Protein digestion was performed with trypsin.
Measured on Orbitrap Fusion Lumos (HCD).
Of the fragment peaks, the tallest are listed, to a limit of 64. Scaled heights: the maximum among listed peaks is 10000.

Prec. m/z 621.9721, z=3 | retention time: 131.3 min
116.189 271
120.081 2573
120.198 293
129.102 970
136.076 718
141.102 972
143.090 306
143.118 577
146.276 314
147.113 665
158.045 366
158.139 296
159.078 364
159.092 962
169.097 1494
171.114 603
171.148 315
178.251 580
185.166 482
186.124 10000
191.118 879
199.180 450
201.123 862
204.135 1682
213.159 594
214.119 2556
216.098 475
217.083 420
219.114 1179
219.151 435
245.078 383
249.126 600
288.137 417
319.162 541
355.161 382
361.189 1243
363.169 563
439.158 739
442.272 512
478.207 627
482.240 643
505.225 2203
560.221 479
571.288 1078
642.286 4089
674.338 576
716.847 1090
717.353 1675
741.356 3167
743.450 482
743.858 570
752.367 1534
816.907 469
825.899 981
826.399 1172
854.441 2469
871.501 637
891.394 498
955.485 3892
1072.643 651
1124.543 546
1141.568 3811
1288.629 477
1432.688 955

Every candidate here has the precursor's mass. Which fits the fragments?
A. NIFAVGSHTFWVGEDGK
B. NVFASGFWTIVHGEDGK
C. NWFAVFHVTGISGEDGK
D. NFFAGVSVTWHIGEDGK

B: NVFASGFWTIVHGEDGK.

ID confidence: 0.99
Fragment matches: y1 (147.11); y2 (204.14); y3 (319.16); y5 (505.23); y6 (642.29); y7 (741.36); y8 (854.44); y9 (955.49); y10 (1141.57); y10++ (571.29); y11 (1288.63); y13 (1432.69); y13++ (716.85); y14++ (752.37); y15++ (825.90); b2 (214.12); b3 (361.19); y1-H2O (129.10); y10-NH3 (1124.54); y14-NH3++ (743.86); a2 (186.12); internal-AS (159.08); internal-IV-CO (185.17); internal-FA-CO (191.12); internal-IV (213.16); internal-ASG (216.10); internal-ED-CO (217.08); internal-FA (219.11); internal-ED (245.08); internal-WT (288.14); internal-FASG (363.17); internal-HGED (439.16); internal-SGFW (478.21); immonium F (120.08); immonium W (159.09); y13++ isotope (717.35); y15++ isotope (826.40)